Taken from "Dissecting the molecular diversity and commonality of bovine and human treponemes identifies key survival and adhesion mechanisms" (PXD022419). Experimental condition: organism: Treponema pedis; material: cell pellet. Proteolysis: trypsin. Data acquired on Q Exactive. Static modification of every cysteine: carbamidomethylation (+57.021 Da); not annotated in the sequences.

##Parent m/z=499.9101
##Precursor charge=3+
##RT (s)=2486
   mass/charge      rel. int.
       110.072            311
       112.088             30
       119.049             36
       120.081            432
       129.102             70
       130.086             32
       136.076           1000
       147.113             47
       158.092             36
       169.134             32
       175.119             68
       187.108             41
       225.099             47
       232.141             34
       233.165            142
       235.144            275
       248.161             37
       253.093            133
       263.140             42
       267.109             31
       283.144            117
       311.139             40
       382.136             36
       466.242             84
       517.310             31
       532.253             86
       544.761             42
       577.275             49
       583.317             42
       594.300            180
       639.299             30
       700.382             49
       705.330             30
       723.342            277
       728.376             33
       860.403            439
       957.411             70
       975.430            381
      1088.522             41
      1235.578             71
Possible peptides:
1. VYFIDHEQSFGR - very high, 99%
PTMs: none; Formula: C69H96N18O20; Theoretical neutral mass: 1496.7048 Da; Explained intensity: 86%; Backbone bonds with an ion: 9 of 11; Protein: Glycogen synthase (glgA, S6A4N1); Neutral mass: 1496.708 Da; Residues the ladder does not order: V1-Y2, S9-F10
Matched peaks:
175.119	y1
232.141	y2
466.242	y4
594.300	y5
723.342	y6
860.403	y7
975.430	y8
1088.522	y9
544.761	y9^2
1235.578	y10
263.140	b2
158.092	y1-NH3
577.275	y5-NH3
705.330	y6-H2O
957.411	y8-H2O
235.144	a2
225.099	internal DH-CO
253.093	internal DH
267.109	internal HE
283.144	internal YF-CO
311.139	internal YF
382.136	internal DHE
110.072	Imm-H
112.088	Imm-R-NH3
120.081	Imm-F
136.076	Imm-Y